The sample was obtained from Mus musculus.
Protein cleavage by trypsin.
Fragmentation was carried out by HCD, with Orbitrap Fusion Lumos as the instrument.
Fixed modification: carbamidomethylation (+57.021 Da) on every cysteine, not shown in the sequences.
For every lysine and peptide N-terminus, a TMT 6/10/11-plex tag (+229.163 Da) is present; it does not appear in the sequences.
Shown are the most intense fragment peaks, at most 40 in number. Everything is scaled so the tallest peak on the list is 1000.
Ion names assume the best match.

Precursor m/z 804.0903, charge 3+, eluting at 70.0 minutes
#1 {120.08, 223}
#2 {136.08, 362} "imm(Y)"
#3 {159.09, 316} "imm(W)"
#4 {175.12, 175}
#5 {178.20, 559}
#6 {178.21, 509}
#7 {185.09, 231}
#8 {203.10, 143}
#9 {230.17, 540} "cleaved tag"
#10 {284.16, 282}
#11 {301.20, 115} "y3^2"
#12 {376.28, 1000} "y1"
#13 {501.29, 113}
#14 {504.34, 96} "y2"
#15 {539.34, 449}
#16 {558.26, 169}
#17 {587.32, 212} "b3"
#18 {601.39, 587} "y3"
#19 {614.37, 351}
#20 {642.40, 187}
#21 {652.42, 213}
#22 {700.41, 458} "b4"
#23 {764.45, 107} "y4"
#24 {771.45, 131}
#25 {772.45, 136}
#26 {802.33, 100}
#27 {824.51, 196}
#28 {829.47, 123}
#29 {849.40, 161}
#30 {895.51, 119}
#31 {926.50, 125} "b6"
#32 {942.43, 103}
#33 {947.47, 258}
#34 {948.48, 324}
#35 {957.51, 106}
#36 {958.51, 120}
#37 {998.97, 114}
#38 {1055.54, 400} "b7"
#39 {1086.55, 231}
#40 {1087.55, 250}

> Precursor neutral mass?
2409.249 Da, from (m/z − 1.00728) × 3.

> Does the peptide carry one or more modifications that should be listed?
None to report.

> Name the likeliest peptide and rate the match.
  VEEIPEEWELYYPQK - 0.99

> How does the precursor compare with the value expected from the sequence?
Error -0.8 ppm vs. calculated m/z 804.0909.

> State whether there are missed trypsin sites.
Zero.

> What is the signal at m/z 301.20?
The annotation at m/z 301.20 is y3^2, which stands for the last 3 residues (PQK), charge 2+.